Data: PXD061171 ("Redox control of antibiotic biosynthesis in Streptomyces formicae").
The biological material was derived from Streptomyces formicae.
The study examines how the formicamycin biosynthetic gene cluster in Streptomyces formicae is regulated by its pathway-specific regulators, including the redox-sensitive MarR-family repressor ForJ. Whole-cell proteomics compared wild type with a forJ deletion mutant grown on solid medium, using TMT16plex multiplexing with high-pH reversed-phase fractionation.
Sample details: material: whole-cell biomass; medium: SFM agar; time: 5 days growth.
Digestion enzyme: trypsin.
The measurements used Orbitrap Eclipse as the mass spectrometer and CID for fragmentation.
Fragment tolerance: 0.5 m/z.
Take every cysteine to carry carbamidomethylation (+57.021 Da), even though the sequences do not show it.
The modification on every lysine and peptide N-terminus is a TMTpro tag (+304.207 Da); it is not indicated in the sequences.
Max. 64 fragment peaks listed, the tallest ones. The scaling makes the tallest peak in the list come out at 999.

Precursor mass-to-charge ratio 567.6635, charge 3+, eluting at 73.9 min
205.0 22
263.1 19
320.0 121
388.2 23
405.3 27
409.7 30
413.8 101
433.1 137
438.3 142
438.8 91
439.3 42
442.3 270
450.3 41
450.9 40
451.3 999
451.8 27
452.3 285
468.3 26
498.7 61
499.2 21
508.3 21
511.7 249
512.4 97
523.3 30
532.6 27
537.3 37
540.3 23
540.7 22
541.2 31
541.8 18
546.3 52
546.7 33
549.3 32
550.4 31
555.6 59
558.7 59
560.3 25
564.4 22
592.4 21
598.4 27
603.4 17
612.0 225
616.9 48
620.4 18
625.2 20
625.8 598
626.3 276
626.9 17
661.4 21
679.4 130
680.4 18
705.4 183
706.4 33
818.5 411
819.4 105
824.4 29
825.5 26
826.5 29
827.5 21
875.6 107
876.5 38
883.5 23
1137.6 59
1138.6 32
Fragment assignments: 451.3 (y1) | 679.4 (y3) | 826.5 (y4) | 413.8 (y4++) | 883.5 (y5) | 442.3 (y5++) | 498.7 (y6++) | 592.4 (b3) | 705.4 (b4) | 818.5 (b5) | 875.6 (b6) | 438.3 (b6++) | 511.7 (b7++) | 1137.6 (b8) | 625.8 (b9++) | 661.4 (y3-H2O) | 560.3 (b8-H2O++) | 433.1 (y5-H2O++ or y1-H2O) | 680.4 (y3 13C) | 706.4 (b4 13C) | 819.4 (b5 13C) | 876.5 (b6 13C) | 1138.6 (b8 13C)
Candidate sequences: {"ATDILGM(ox)DIK": "confident, 99%"}
Mods: oxidation on M7; Molecular formula: C62[13C]14H131N13[15N]4O23S; Calculated mass: 1699.9676 Da; Share of listed intensity explained: 64%; Bond coverage: 7 of 9; Taxon: Streptomyces formicae; Neutral mass: 1699.969 Da